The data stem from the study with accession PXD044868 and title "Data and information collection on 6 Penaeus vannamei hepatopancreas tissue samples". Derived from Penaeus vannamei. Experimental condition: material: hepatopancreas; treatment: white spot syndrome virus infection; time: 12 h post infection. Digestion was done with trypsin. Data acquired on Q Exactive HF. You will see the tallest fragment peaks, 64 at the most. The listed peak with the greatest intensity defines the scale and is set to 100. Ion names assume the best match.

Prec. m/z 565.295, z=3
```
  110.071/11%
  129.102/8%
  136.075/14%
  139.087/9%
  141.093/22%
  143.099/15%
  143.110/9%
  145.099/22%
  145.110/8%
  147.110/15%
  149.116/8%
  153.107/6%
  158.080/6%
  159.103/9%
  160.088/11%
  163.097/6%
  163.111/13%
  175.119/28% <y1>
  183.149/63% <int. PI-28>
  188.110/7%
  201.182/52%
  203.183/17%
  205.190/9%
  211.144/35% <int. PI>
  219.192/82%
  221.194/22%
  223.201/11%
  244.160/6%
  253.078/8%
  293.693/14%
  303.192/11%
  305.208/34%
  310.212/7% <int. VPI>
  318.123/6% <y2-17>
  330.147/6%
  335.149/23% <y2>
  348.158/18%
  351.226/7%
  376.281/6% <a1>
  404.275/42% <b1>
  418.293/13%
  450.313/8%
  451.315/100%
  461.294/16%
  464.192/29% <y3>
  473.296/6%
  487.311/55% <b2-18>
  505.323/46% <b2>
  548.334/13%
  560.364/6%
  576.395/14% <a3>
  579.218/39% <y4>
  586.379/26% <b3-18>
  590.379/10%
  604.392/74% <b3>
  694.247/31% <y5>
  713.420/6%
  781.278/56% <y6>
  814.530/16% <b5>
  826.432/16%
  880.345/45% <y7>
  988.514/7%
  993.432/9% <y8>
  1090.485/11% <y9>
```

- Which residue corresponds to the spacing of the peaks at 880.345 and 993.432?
  Observed 113.087, residue mass 113.084, matched to leucine or isoleucine (L/I).

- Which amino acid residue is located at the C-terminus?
  Arginine, symbol R.

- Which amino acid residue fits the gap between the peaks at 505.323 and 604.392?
  Difference 99.069, in line with valine (V) (residue mass 99.068).

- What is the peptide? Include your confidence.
  (+304.21)-VTVPIVSDDEC(+57.02)R
Estimated confidence: confident, 99%

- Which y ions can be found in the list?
  y1, y2, y3, y4, y5, y6, y7, y8 and y9.

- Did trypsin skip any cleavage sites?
  No, none.

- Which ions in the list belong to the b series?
  b1, b2, b3 and b5.